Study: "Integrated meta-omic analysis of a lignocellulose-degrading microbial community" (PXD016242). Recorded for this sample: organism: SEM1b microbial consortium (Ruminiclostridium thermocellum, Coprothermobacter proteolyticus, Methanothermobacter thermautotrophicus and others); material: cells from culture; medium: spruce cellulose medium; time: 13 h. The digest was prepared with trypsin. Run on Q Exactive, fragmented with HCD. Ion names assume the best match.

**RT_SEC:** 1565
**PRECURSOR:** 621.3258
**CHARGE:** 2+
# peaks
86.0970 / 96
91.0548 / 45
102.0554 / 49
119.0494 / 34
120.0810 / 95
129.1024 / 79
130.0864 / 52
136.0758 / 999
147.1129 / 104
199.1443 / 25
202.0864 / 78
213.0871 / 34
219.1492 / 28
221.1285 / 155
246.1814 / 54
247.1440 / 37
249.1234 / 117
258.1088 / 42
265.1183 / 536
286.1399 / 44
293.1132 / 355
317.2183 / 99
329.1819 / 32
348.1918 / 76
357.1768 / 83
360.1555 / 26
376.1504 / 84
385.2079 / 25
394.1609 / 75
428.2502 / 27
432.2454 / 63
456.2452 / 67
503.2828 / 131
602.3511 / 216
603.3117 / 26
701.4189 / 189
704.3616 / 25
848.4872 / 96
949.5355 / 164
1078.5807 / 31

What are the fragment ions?
147.1129 = y1 +K, 246.1814 = y2 +V, 317.2183 = y3 +A, 432.2454 = y4 +D, 503.2828 = y5 +A, 602.3511 = y6 +V, 701.4189 = y7 +V, 848.4872 = y8 +F, 949.5355 = y9 +T, 1078.5807 = y10 +E, 293.1132 = b2 +YE, 394.1609 = b3 +T, 129.1024 = y1-H2O, 130.0864 = y1-NH3, 376.1504 = b3-H2O, 265.1183 = a2, 199.1443 = internal VV, 219.1492 = internal FV-CO, 221.1285 = internal TF-CO, 247.1440 = internal FV, 249.1234 = internal TF, 258.1088 = internal ADA, 286.1399 = internal VAD, 348.1918 = internal TFV, 357.1768 = internal VADA, 385.2079 = internal VVAD, 102.0554 = E immonium, 120.0810 = F immonium, 136.0758 = Y immonium

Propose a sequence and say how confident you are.
YETFVVADAVK
Conf.: secure, 99%
Lower-ranked matches: -